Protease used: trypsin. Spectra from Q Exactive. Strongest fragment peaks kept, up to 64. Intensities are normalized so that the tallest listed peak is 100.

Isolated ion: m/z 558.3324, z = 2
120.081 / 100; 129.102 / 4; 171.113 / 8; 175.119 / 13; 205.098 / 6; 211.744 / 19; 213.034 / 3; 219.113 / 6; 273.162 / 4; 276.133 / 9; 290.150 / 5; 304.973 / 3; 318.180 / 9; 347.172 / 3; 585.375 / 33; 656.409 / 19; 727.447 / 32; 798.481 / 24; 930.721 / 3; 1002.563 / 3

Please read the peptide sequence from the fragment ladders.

The 2+ precursor ion, m/z 558.3324, has neutral mass 1114.650 Da.

y series, C-terminal residue first, counted from water plus a proton (19.018):
y1 175.119: +156.101 = R
y ion 585.375: +410.256 = residues not identified by this step
y ion 656.409: +71.034 = A
y ion 727.447: +71.038 = A
y ion 798.481: +71.034 = A
y ion 1002.563: +204.082 = a gap, perhaps F + G
Interval from the last y ion to the full peptide (MH+): 113.09 = L/I

For the b series, read from the N-terminus and start from a proton (1.007):
b2 171.113: +170.106 = a gap, perhaps A + V, or G + L/I
b3 318.180: +147.067 = F

From b 171.113, y 1002.563 and the neutral mass: 57.01 = G

Result: LGFAAA[410.256 Da]R, incomplete where a mass is shown. L stands for leucine or isoleucine, which have the same mass.

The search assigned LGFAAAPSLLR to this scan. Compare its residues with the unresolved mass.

410.256: PSLL, 410.253 by calculation
Its calculated mass is 1114.650 Da, and the precursor gives 1114.650.

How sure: confident, 99%
Peak labels: {"imm(F)": 120.081, "b2": 171.113, "y1": 175.119, "int. GF": 205.098, "int. FA": 219.113, "int. GFA": 276.133, "int. FAA": 290.150, "b3": 318.180, "int. GFAA": 347.172, "y5": 585.375, "y6": 656.409, "y7": 727.447, "y8": 798.481, "y10": 1002.563}